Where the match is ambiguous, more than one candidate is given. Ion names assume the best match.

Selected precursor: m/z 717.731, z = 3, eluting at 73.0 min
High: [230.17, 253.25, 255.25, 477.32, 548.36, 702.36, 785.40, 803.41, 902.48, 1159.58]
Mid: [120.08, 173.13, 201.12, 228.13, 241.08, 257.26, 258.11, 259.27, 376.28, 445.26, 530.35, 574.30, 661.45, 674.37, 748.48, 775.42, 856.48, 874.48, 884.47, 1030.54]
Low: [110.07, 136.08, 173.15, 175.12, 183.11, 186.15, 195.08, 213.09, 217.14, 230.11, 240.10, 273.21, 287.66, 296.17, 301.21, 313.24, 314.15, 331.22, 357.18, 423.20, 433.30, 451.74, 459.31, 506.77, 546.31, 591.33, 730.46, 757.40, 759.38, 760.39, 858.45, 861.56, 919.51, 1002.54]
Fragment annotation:
y1 376.28
y2 477.32
y3 548.36
y4 661.45
y5 748.48
y6 861.56
b1 331.22
b2 445.26
b3 574.30
b4 702.36
b5 803.41
b6 902.48
b7 1030.54
b8 1159.58
y2-H2O 459.31
y3-H2O 530.35
y5-H2O 730.46
b5-H2O 785.40
b6-H2O 884.47
a3 546.31
a4 674.37
a5 775.42
a6 874.48
a7 1002.54
TV-CO internal 173.13
TV-H2O internal 183.11
TV internal 201.12
VQ internal 228.13
QT internal 230.11
EQ-H2O internal 240.10
EQ internal 258.11
VQE internal 357.18
intact tag 230.17
Putative IDs:
- (tmt)-TNEQTVQEMLSLATK(tmt) (99%)
Molecular formula: C86[13C]8H161N21[15N]2O31S
Intensity explained: 73%
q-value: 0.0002
Order not shown by the fragments: none

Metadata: The sample analysed here came from Lathyrus oleraceus subsp. oleraceus. Sample conditions: material: seed protein isolate. The sample was digested using trypsin. The data come from Q Exactive.